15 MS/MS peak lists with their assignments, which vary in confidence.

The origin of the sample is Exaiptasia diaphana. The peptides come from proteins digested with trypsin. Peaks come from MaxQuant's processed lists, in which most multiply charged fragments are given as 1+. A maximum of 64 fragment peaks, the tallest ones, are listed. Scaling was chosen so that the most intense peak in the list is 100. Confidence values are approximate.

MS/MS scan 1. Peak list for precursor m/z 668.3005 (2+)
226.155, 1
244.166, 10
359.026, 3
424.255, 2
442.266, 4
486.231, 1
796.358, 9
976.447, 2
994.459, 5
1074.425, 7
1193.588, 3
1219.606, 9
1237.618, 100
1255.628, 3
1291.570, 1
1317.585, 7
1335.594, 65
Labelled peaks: y(2) at 244.166 | y(4) at 442.266 | b(4) at 486.231 | y(2)-H2O at 226.155 | y(4)-H2O at 424.255 | b(8)-H3PO4 at 796.358 | b(10)-H3PO4 at 994.459 | b(10)-H2O at 1074.425 | prec at 1335.594
Peptide call: AREESGPS[Phospho]PTPK [likely]; alternatively AREES[Phospho]GPSPTPK [long shot]
The doubt is over which residue is modified.

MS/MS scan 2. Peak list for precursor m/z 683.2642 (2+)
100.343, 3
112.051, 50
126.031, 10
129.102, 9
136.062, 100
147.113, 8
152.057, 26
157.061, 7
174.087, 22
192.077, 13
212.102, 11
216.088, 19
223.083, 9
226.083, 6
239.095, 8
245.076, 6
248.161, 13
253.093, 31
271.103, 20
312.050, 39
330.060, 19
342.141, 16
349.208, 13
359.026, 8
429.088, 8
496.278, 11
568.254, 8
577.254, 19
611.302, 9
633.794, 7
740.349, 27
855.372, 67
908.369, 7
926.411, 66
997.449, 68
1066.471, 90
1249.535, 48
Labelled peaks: y(1) at 147.113 | y(2) at 248.161 | y(3) at 349.208 | y(4) at 496.278 | y(5) at 611.302 | y(6) at 740.349 | y(7) at 855.372 | y(8) at 926.411 | y(9) at 997.449 | y(1)-H2O at 129.102 | y(10)-H3PO4 at 1066.471 | y(11)-H3PO4 2+ at 577.254 | b(3)-H3PO4 at 271.103 | b(4)-H3PO4 at 342.141 | a(2) at 174.087 | internal-DE at 245.076
Peptide call: NSS[Phospho]AADEDFTTK [toss-up]; alternatively NS[Phospho]SAADEDFTTK [toss-up]
The doubt is over which residue is modified.

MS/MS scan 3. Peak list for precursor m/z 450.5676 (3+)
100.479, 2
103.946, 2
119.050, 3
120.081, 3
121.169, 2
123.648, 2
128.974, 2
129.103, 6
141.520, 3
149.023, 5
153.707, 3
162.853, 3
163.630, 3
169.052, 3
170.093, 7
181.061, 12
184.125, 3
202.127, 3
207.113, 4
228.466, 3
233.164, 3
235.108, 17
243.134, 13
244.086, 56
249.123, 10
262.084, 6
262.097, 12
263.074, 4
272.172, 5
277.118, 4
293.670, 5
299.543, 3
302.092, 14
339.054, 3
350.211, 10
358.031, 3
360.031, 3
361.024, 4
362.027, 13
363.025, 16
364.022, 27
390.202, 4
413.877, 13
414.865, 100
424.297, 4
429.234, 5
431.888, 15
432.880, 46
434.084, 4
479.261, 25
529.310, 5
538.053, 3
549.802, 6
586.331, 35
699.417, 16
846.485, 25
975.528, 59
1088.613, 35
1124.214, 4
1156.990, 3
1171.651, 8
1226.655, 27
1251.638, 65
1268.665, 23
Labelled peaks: y(2) at 272.172 | y(4) at 529.310 | y(5) at 586.331 | y(5) 2+ at 293.670 | y(6) at 699.417 | y(6) 2+ at 350.211 | y(7) at 846.485 | y(8) at 975.528 | y(9) at 1088.613 | b(2) at 262.084 | y(8)-H2O 2+ at 479.261 | y(10)-CH4SO at 1171.651 | prec-CH4SO 3+ at 429.234 | internal-LEF at 390.202 | imm(F) at 120.081
Peptide call: NM[Oxidation]LEFLGEKPR [near certain]
PTMs: oxidation on M2
Explained intensity: 29%
Residues the ladder does not order: N1-M2, E8-K9, P10-R11

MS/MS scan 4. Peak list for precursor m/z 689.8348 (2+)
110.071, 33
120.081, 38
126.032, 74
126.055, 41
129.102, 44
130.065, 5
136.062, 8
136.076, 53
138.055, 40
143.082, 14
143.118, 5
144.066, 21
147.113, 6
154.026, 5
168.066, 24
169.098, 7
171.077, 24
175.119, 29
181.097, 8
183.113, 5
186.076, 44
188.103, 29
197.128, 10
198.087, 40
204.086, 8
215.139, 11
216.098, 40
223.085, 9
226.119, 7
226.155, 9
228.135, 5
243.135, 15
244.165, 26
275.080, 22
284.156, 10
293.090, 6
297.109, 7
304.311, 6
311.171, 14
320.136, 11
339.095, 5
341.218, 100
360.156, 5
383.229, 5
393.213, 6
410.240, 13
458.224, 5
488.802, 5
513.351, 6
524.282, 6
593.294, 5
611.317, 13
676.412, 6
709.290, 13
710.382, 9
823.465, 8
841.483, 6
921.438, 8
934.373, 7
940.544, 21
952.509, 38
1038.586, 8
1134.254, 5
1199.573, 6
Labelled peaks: y(1) at 147.113 | y(2) at 244.165 | y(3) at 341.218 | y(6) at 709.290 | y(8) at 921.438 | b(2) at 216.098 | b(4) at 458.224 | y(1)-H2O at 129.102 | y(2)-H2O at 226.155 | y(4)-H3PO4 at 410.240 | y(5)-H3PO4 at 524.282 | y(6)-H3PO4 at 611.317 | y(7)-H3PO4 at 710.382 | y(8)-H3PO4 at 823.465 | y(9)-H3PO4 at 952.509 | b(2)-H2O at 198.087 | b(3)-H2O at 311.171 | a(2) at 188.103
Peptide call: NTIELVSNS[Phospho]PPK [very likely]; alternatively NTIELVS[Phospho]NSPPK [long shot]
The doubt is over which residue is modified.
PTMs: phosphorylation on S9
Explained intensity: 37%
Residues the ladder does not order: N1-T2, I3-E4, L5-V6, S7-S9

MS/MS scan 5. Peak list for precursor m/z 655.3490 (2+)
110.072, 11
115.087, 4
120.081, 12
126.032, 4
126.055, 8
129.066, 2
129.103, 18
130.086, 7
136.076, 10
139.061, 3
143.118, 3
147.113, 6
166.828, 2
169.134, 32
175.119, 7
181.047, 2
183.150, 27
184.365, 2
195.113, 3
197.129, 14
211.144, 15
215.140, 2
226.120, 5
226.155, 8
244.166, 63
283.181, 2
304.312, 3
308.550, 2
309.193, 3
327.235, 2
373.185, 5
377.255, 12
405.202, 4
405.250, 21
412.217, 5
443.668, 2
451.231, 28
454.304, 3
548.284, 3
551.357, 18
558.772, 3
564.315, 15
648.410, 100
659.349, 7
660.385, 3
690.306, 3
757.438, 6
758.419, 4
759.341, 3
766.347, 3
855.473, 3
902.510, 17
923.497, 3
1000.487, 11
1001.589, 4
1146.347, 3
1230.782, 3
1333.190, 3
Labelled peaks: y(1) at 147.113 | y(2) at 244.166 | y(4) at 454.304 | y(5) at 551.357 | y(6) at 648.410 | y(10) at 1000.487 | b(2) at 211.144 | b(8) at 759.341 | y(1)-H2O at 129.103 | y(1)-NH3 at 130.086 | y(2)-H2O at 226.155 | y(10)-H3PO4 at 902.510 | y(11)-H3PO4 at 1001.589 | b(7)-H3PO4 at 564.315 | b(9)-H3PO4 at 758.419 | b(10)-H3PO4 at 855.473 | a(2) at 183.150 | internal-PV-CO at 169.134 | internal-PP at 195.113 | internal-PV at 197.129 | internal-PPPI at 405.250
Peptide call: IPVGGGT[Phospho]PPPIPK [near certain]
PTMs: phosphorylation on T7
Explained intensity: 68%
Residues the ladder does not order: I1-P2, G4-T7, P10-I11

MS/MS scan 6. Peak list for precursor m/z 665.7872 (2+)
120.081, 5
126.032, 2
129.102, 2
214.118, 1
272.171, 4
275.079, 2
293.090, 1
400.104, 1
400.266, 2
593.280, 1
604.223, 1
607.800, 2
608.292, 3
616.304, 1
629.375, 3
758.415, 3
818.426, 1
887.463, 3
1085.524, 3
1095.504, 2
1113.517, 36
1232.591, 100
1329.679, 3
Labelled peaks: y(2) at 272.171 | y(3) at 400.266 | y(5) at 629.375 | y(6) at 758.415 | y(7) at 887.463 | y(9)-H3PO4 at 1085.524 | b(5)-H3PO4 at 604.223 | imm(F) at 120.081
Peptide call: FS[Phospho]EEETQKPR [very likely]
PTMs: phosphorylation on S2
Explained intensity: 13%
Residues the ladder does not order: F1-E3, T6-Q7, P9-R10

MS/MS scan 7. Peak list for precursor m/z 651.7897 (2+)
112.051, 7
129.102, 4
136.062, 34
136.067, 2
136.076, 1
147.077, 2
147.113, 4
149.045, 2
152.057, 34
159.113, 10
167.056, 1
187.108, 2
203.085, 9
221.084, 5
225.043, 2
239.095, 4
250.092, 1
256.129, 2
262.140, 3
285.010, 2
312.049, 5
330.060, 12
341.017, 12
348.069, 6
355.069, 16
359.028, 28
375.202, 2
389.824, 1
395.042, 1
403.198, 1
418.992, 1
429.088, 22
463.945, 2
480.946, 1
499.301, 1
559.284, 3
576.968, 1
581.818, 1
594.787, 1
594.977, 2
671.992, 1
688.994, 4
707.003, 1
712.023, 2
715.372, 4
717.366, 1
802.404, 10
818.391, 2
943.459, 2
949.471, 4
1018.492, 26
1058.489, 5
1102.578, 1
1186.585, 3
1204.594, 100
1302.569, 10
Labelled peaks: y(1) at 147.113 | y(2) at 262.140 | y(6) at 715.372 | y(7) at 802.404 | y(8) at 949.471 | b(2) at 187.108 | y(1)-H2O at 129.102 | y(9)-H3PO4 at 1018.492 | y(10)-H3PO4 2+ at 559.284 | b(3)-H3PO4 at 256.129 | b(4)-H3PO4 at 403.198 | b(7)-H3PO4 at 717.366 | b(9)-H3PO4 at 943.459 | b(10)-H3PO4 at 1058.489 | a(2) at 159.113 | prec at 1302.569
Peptide call: SVS[Phospho]FSARPEDK [near certain]
PTMs: phosphorylation on S3
Explained intensity: 22%
Residues the ladder does not order: S1-V2, A6-E9

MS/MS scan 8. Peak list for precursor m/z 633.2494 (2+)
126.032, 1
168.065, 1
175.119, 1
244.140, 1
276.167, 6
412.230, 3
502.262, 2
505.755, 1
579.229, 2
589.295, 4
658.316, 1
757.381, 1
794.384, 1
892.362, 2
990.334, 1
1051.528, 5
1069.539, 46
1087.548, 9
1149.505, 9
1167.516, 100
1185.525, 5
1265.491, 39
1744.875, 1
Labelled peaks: y(1) at 175.119 | y(2) at 276.167 | y(4) at 502.262 | y(5) at 589.295 | b(2) at 244.140 | b(8) at 990.334 | y(6)-H3PO4 at 658.316 | y(7)-H3PO4 at 757.381 | b(4)-H3PO4 at 412.230 | b(5)-H3PO4 at 579.229 | b(8)-H3PO4 at 892.362 | prec at 1265.491
Peptide call: SRS[Phospho]VS[Phospho]SPETR [likely]; alternatively S[Phospho]RSVS[Phospho]SPETR [long shot]
The doubt is over which residue is modified.

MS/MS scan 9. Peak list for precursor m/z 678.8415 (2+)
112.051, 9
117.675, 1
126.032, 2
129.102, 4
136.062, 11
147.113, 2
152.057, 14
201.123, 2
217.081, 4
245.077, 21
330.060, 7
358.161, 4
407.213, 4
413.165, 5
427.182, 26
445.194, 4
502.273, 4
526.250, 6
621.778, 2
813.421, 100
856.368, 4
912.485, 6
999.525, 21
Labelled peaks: y(4) at 502.273 | y(7) at 813.421 | y(7) 2+ at 407.213 | y(8) at 912.485 | y(9) at 999.525 | b(2) at 245.077 | b(3) at 358.161 | b(4) at 445.194 | b(4)-H2O at 427.182 | b(5)-H2O at 526.250 | a(2) at 217.081 | internal-IS at 201.123
Peptide call: DEISVPVDVNNR [very likely]
PTMs: none
Explained intensity: 77%
Residues the ladder does not order: D1-E2, P6-D8, V9-R12

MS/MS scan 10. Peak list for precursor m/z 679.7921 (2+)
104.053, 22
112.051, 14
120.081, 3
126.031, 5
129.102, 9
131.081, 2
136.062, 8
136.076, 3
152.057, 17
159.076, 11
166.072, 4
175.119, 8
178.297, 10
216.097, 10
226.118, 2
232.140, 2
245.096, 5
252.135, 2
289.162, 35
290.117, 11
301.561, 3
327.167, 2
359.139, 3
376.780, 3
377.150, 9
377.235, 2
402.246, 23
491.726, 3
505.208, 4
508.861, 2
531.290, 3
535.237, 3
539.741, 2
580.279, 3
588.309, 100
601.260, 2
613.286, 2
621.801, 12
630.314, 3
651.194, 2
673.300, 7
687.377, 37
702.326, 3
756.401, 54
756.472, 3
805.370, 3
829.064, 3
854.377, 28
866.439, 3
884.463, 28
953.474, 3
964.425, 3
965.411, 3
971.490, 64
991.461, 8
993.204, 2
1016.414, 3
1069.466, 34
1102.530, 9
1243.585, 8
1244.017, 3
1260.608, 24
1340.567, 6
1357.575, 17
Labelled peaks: y(1) at 175.119 | y(2) at 232.140 | y(3) at 289.162 | y(4) at 402.246 | y(5) at 531.290 | y(6) at 588.309 | y(7) at 687.377 | y(8) at 854.377 | y(9) 2+ at 491.726 | y(10) at 1069.466 | y(10) 2+ at 535.237 | b(2) at 159.076 | b(3) at 290.117 | b(4) at 377.150 | b(5) at 505.208 | y(8)-H3PO4 at 756.401 | y(9)-H3PO4 at 884.463 | y(9)-H2O at 964.425 | y(9)-NH3 at 965.411 | y(10)-H3PO4 at 971.490 | y(11)-H3PO4 at 1102.530 | y(12)-H3PO4 2+ at 580.279 | b(4)-H2O at 359.139 | b(7)-H3PO4 at 673.300 | a(2) at 131.081 | internal-SQ at 216.097 | imm(M) at 104.053
Peptide call: TGMSQS[Phospho]VGELGGR [near certain]
PTMs: phosphorylation on S6
Explained intensity: 72%
Residues the ladder does not order: T1-G2

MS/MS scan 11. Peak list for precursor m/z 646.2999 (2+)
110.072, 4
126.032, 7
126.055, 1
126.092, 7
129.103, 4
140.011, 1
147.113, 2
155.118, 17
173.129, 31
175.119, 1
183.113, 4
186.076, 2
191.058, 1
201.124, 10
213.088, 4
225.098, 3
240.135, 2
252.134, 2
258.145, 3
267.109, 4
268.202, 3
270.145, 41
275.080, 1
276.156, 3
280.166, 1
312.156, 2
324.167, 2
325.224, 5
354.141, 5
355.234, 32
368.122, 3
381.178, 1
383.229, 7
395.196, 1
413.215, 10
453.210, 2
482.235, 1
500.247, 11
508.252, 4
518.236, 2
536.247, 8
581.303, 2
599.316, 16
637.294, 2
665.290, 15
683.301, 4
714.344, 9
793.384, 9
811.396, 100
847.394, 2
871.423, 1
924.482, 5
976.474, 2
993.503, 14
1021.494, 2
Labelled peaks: y(1) at 147.113 | y(2) at 276.156 | y(3) at 413.215 | y(4) at 500.247 | y(5) at 599.316 | y(6) at 714.344 | y(7) at 811.396 | y(8) at 924.482 | b(2) at 201.124 | b(3) at 368.122 | y(1)-H2O at 129.103 | y(2)-H2O at 258.145 | y(4)-H2O at 482.235 | y(5)-H2O at 581.303 | y(7)-H2O at 793.384 | y(9)-H3PO4 at 993.503 | b(2)-H2O at 183.113 | b(3)-H3PO4 at 270.145 | b(4)-H3PO4 at 383.229 | a(2) at 173.129 | prec-H2O 2+ at 637.294 | internal-PD at 213.088 | internal-SH at 225.098 | internal-HE at 267.109 | internal-PDV at 312.156 | internal-VSH at 324.167 | internal-SHE at 354.141 | internal-VSHE at 453.210 | internal-PDVSH at 536.247 | internal-PDVSHE at 665.290 | imm(H) at 110.072
Peptide call: SLS[Phospho]LPDVSHEK [near certain]
PTMs: phosphorylation on S3
Explained intensity: 76%
Residues the ladder does not order: S1-L2

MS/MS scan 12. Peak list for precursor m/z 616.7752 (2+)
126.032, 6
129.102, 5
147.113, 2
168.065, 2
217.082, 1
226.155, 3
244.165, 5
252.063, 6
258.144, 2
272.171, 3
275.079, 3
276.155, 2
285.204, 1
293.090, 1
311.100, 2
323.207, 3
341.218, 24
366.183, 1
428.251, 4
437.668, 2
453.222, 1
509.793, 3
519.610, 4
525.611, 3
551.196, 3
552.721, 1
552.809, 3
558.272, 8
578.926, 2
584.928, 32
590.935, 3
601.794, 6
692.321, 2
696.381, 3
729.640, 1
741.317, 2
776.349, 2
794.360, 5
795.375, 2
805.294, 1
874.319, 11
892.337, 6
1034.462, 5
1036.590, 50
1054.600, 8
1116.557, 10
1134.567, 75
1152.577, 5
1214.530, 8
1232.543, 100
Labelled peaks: y(1) at 147.113 | y(2) at 244.165 | y(3) at 341.218 | y(4) at 428.251 | y(9) 2+ at 552.721 | b(2) at 285.204 | b(6) at 805.294 | b(7) at 892.337 | y(1)-H2O at 129.102 | y(2)-H2O at 226.155 | y(3)-H2O at 323.207 | b(7)-H3PO4 at 794.360 | b(7)-H2O at 874.319 | b(7)-H2O 2+ at 437.668 | prec at 1232.543
Peptide call: KRS[Phospho]S[Phospho]SVSPPK [toss-up]; alternatively KRS[Phospho]SS[Phospho]VSPPK [long shot]; alternatively KRSS[Phospho]S[Phospho]VSPPK [long shot]
The doubt is over which residue is modified.

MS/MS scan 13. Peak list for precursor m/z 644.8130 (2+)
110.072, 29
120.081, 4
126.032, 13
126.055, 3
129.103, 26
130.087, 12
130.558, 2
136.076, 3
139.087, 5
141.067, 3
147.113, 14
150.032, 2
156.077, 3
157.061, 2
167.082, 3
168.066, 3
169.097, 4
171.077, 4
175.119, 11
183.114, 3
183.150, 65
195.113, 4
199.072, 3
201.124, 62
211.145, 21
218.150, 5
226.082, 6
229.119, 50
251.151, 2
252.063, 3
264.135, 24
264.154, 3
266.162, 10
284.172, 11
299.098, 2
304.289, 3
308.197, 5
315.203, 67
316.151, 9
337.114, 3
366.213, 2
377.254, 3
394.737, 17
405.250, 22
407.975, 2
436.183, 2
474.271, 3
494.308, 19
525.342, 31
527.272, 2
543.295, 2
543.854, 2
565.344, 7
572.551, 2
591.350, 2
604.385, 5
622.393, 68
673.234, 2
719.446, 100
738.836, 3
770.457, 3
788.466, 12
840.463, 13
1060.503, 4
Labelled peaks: y(1) at 147.113 | y(2) at 218.150 | y(3) at 315.203 | y(5) at 525.342 | y(6) at 622.393 | y(7) at 719.446 | y(10) at 1060.503 | b(2) at 229.119 | b(3) at 316.151 | y(1)-H2O at 129.103 | y(1)-NH3 at 130.087 | y(8)-H3PO4 at 788.466 | y(8)-H3PO4 2+ at 394.737 | a(2) at 201.124 | internal-PA at 169.097 | internal-PL-CO at 183.150 | internal-PP at 195.113 | internal-PL at 211.145 | internal-PPL at 308.197 | internal-PPPL at 405.250
Peptide call: VESSS[Phospho]PPPLPAK [near certain]
PTMs: phosphorylation on S5
Explained intensity: 72%
Residues the ladder does not order: V1-E2, S4-S5, P8-L9

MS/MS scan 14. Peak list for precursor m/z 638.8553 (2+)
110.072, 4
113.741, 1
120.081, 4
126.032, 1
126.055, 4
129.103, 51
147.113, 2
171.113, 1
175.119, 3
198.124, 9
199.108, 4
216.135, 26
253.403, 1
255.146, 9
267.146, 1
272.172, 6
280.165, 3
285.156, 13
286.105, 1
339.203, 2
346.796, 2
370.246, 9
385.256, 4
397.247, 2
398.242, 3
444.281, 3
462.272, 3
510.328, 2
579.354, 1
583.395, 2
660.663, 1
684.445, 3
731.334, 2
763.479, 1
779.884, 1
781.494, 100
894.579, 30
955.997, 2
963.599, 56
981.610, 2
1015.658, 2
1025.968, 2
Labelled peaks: y(1) at 175.119 | y(2) at 272.172 | y(3) at 385.256 | y(5) at 583.395 | y(6) at 684.445 | y(7) at 781.494 | y(8) at 894.579 | b(2) at 216.135 | y(2)-NH3 at 255.146 | y(7)-H2O at 763.479 | y(9)-H3PO4 at 963.599 | b(2)-H2O at 198.124 | b(2)-NH3 at 199.108 | b(3)-H3PO4 at 285.156 | b(4)-H3PO4 at 398.242 | internal-PTVV at 397.247 | internal-PTVVI at 510.328
Peptide call: SKS[Phospho]LPTVVIPR [very likely]
PTMs: phosphorylation on S3
Explained intensity: 71%
Residues the ladder does not order: S1-K2

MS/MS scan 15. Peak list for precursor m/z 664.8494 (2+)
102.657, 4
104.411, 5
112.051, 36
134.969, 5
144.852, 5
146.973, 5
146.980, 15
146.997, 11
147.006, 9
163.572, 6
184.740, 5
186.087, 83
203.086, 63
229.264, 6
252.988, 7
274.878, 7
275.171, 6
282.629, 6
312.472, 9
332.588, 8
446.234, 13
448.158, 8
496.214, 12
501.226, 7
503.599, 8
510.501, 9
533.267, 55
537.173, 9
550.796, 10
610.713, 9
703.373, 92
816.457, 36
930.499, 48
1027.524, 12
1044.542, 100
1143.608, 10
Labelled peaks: y(2) at 275.171 | y(4) at 446.234 | y(5) at 533.267 | y(7) at 703.373 | y(8) at 816.457 | y(9) at 930.499 | y(10) at 1044.542 | y(11) at 1143.608 | b(2) at 186.087 | y(10)-NH3 at 1027.524 | b(5)-NH3 at 496.214
Peptide call: ANVNNLGLSGNQK [near certain]
PTMs: none
Explained intensity: 63%
Residues the ladder does not order: A1-N2, G7-L8, G10-N11, Q12-K13